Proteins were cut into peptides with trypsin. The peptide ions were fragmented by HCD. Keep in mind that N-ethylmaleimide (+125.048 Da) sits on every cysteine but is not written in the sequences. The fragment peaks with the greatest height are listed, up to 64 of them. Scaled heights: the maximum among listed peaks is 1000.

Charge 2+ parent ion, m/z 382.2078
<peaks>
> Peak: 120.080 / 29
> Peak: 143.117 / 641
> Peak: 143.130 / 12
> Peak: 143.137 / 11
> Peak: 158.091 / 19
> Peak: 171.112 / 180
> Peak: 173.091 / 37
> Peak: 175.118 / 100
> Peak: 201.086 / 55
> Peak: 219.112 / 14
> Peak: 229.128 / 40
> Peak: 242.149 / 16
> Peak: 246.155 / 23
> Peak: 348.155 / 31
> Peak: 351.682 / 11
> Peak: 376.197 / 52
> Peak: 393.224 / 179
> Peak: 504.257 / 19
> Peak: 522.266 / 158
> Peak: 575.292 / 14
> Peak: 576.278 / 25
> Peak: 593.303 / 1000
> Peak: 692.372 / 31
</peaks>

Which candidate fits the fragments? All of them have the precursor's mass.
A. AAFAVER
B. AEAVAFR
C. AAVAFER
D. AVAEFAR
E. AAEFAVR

Which one? D, AVAEFAR. The b and y ions that match come to 2 for A, 4 for B, 4 for C, 8 for D and 2 for E.

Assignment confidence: high, 99%
Assignments:
120.080 → imm(F)
143.117 → a2
158.091 → y1-NH3
171.112 → b2
173.091 → int. AE-CO
175.118 → y1
201.086 → int. AE
219.112 → int. FA
229.128 → y2-NH3
242.149 → b3
246.155 → y2
348.155 → int. AEF
376.197 → y3-NH3
393.224 → y3
504.257 → y4-H2O
522.266 → y4
575.292 → y5-H2O
576.278 → y5-NH3
593.303 → y5
692.372 → y6